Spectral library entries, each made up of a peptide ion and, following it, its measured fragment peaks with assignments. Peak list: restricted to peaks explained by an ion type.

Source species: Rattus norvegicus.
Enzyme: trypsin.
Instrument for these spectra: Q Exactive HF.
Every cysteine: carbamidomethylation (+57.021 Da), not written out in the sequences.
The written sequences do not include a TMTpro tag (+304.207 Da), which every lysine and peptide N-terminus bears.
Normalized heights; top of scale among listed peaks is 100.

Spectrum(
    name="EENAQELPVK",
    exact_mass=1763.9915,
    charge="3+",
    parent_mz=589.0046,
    msms={169.13: (13, "internal-PV-CO"), 197.13: (5, "internal-PV"), 200.10: (5, "internal-AQ"), 258.11: (8, "internal-QE"), 305.21: (9, "cleaved tag"), 434.26: (15, "b1"), 451.32: (47, "y1"), 550.39: (22, "y2"), 563.30: (17, "b2"), 647.44: (100, "y3"), 649.35: (3, "a3"), 677.34: (65, "b3"), 720.38: (8, "a4"), 748.38: (54, "b4"), 760.53: (6, "y4"), 848.44: (4, "a5"), 859.41: (3, "b5-NH3"), 876.44: (22, "b5"), 977.49: (5, "a6"), 988.45: (5, "b6-NH3"), 1005.48: (39, "b6"), 1118.57: (3, "b7")}
)
Match probability: 0.99

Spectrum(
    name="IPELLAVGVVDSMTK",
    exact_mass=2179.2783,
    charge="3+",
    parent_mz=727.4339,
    msms={305.21: (24, "cleaved tag"), 418.30: (31, "b1"), 451.32: (98, "y1"), 552.37: (60, "y2"), 644.39: (29, "b3"), 757.48: (100, "b4"), 770.44: (19, "y4"), 870.56: (74, "b5"), 885.46: (28, "y5"), 941.60: (74, "b6"), 984.54: (15, "y6"), 1040.67: (16, "b7"), 1097.69: (23, "b8")}
)
Match probability: 0.99